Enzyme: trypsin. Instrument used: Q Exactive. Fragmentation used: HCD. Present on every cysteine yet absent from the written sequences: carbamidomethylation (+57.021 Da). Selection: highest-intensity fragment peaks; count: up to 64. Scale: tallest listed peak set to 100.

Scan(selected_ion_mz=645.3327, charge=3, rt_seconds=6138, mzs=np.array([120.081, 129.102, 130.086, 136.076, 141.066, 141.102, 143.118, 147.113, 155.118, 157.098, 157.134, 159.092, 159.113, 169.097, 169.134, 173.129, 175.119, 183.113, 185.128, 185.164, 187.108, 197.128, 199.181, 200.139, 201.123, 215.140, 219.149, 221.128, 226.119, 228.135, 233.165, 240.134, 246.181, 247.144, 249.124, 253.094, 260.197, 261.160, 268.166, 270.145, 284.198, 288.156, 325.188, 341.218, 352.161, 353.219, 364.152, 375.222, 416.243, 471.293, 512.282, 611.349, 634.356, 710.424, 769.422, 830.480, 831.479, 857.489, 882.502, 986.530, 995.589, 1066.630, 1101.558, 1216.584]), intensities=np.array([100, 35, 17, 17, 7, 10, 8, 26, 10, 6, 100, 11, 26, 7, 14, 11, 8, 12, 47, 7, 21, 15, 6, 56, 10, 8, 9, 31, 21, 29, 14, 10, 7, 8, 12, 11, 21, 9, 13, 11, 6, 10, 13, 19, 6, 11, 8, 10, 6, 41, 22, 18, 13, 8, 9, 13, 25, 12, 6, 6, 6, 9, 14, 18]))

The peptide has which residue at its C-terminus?
Lysine, K.

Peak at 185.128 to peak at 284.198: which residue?
Taking the difference yields 99.070, in agreement with valine (V), residue mass 99.068.

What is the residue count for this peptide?
The peptide has 17 residues.

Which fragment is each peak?
157.134 a2 | 120.081 immonium F | 185.128 b2 | 129.102 y1-H2O | 147.113 y1 | 512.282 y4 | 260.197 y2 | 611.349 y5 | 1216.584 y10 | 130.086 y1-NH3 | 1101.558 y9 | 857.489 y7 | 270.145 internal-SVT-H2O | 353.219 b4-H2O | 375.222 y3 | 288.156 internal-SVT | 364.152 internal-TFD | 710.424 y6 | 284.198 b3 | 352.161 internal-VHD | 986.530 y8

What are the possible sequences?
AIVSVTFDN(deam)EFVVHDIK
Reliability: high

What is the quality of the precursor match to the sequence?
Computed m/z 645.3350, giving -3.6 ppm error.